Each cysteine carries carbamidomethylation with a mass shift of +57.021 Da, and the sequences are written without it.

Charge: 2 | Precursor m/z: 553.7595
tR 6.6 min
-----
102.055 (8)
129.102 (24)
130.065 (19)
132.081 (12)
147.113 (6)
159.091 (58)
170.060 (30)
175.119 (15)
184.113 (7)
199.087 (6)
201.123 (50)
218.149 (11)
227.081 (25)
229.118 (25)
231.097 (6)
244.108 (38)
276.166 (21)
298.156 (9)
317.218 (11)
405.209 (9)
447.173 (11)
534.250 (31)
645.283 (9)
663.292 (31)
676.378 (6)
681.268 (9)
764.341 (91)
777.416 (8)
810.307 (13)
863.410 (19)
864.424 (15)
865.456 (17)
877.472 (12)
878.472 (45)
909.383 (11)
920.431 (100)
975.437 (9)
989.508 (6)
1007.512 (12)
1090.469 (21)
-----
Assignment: WGVTEEETR
Reliability: 0.99
Alternatives: none
Modified residues: none
Chemical formula: C47H71N13O18
Calculated monoisotopic mass: 1105.5040 Da
Share of listed intensity explained: 56%
Cleavages seen: 8 of 8
Measured neutral mass: 1105.504 Da
Order taken from the database: none
Peak labels: 920.431 (y8); 764.341 (y6); 159.091 (imm(W)); 201.123 (int(VT)); 244.108 (b2); 534.250 (y4); 663.292 (y5); 276.166 (y2); 863.410 (y7); 175.119 (y1); 645.283 (y5-H2O); 405.209 (y3); 102.055 (imm(E)); 231.097 (int(TE))

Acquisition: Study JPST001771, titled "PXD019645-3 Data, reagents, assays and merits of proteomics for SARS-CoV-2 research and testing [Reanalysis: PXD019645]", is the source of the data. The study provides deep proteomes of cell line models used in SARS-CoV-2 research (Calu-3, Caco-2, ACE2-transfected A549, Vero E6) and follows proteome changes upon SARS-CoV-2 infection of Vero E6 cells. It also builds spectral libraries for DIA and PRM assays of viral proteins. Experimental condition: material: cells. The proteins underwent trypsin digestion. Run on Orbitrap Fusion Lumos.